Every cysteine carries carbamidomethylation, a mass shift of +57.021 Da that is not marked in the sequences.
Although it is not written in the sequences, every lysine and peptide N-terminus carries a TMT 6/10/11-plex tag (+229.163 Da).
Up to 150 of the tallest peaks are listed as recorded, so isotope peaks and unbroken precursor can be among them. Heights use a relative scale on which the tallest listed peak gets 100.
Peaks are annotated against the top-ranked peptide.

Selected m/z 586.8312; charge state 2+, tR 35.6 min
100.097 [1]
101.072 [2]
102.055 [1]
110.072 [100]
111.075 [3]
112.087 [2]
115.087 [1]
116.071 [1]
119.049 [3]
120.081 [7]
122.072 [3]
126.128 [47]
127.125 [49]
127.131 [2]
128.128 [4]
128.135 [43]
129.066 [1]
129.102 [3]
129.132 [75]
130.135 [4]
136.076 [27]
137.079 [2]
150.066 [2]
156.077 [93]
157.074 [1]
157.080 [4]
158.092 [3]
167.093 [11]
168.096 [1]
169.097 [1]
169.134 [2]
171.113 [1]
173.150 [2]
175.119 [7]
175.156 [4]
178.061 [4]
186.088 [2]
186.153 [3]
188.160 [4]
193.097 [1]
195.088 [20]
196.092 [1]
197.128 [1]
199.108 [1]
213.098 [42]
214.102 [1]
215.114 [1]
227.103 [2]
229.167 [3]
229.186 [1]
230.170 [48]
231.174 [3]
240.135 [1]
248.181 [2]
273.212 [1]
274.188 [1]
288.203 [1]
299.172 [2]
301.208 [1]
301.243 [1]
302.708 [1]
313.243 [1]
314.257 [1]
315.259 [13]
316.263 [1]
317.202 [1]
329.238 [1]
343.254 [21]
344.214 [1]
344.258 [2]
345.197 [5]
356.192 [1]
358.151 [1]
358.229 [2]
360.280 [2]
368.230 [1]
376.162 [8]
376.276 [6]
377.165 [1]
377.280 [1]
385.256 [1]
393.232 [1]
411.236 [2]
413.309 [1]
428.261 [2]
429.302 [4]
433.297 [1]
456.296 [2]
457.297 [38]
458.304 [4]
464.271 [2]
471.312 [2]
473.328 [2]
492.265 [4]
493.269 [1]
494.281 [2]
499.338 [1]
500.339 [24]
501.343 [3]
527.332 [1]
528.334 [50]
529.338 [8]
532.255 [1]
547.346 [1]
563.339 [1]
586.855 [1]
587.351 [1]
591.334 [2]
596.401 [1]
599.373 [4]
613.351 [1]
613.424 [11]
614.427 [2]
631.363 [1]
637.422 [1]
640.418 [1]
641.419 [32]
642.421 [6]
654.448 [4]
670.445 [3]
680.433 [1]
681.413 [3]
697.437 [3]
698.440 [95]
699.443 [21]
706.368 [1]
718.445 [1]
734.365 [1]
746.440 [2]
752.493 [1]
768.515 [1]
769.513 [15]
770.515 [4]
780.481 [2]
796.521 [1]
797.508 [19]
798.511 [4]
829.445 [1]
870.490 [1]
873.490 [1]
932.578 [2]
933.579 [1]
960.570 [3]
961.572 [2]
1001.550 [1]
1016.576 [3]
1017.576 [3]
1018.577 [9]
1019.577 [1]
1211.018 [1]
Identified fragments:
| m/z | ion |
|---|---|
| 110.072 | H immonium |
| 111.075 | H immonium isotope |
| 126.128 | reporter ion |
| 127.125 | reporter ion |
| 127.131 | reporter ion |
| 128.128 | reporter ion |
| 128.135 | reporter ion |
| 129.132 | reporter ion |
| 130.135 | reporter ion |
| 136.076 | Y immonium |
| 137.079 | Y immonium isotope |
| 156.077 | y1 |
| 157.080 | y1 isotope |
| 158.092 | int. NA-CO |
| 171.113 | int. LG |
| 186.088 | int. NA |
| 195.088 | y2-H2O |
| 196.092 | y2-H2O isotope |
| 213.098 | y2 |
| 214.102 | y2 isotope |
| 230.170 | intact tag |
| 231.174 | intact tag isotope |
| 299.172 | int. NAL |
| 315.259 | a1 |
| 316.263 | a1 isotope |
| 343.254 | b1 |
| 344.258 | b1 isotope |
| 356.192 | int. NALG |
| 358.151 | y3-H2O |
| 376.162 | y3 |
| 377.165 | y3 isotope |
| 429.302 | a2 |
| 457.297 | b2 |
| 458.304 | b2 isotope |
| 500.339 | a3 |
| 501.343 | a3 isotope |
| 528.334 | b3 |
| 529.338 | b3 isotope |
| 532.255 | y5 |
| 613.424 | a4 |
| 614.427 | a4 isotope |
| 641.419 | b4 |
| 642.421 | b4 isotope |
| 670.445 | a5 |
| 680.433 | b5-H2O |
| 681.413 | b5-NH3 |
| 698.440 | b5 |
| 699.443 | b5 isotope |
| 769.513 | a6 |
| 770.515 | a6 isotope |
| 780.481 | b6-NH3 |
| 797.508 | b6 |
| 798.511 | b6 isotope |
| 932.578 | a7 |
| 933.579 | a7 isotope |
| 960.570 | b7 |
| 961.572 | b7 isotope |
Possible peptides:
  LNALGVYGH, probability 0.99
PTMs: only the fixed ones
Formula: C51[13C]4H86N13[15N]O14
Monoisotopic mass: 1171.6552 Da
Precursor mass error: -6.3 ppm
Explained intensity: 86%
Bond coverage: 8 of 8
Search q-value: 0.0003
Organism: Danio rerio
Observed mass: 1171.648 Da

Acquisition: Derived from Danio rerio. Conditions of this sample: material: testis; time: 21 days exposure. Protein digestion was performed with trypsin. Measurements were performed with Q Exactive as the instrument.